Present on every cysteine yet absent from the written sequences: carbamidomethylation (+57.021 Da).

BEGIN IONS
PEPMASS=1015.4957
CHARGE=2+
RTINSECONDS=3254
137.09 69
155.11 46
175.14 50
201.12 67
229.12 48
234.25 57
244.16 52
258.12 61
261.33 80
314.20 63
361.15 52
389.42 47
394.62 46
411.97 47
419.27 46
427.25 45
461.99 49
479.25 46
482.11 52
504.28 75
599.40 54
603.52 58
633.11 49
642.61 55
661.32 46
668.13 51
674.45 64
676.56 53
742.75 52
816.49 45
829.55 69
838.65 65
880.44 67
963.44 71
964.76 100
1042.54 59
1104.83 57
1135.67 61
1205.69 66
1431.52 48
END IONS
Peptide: ENYNFEVVAFVADIGQSK (probable, 90%)
PTMs: none; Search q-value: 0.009; Stretches of unproven order: E1-N2, Y3-F5, E6-A9, F10-I14, G15-Q16, S17-K18
Labelled peaks: {"y9": 964.76, "b4-NH3": 504.28, "y2": 234.25, "b2": 244.16, "b5": 668.13, "y4": 419.27}

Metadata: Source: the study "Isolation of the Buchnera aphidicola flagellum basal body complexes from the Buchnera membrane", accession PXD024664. Sample organism: Buchnera aphidicola str. APS (Acyrthosiphon pisum). The sample: strain: APS (symbiont of Acyrthosiphon pisum); material: Buchnera cells isolated from pea aphids; host: Acyrthosiphon pisum line LSR1, 4th instar. Digestion was done with trypsin. The spectra were recorded on Orbitrap Fusion. The fragment scans are low resolution (about ±0.5 m/z).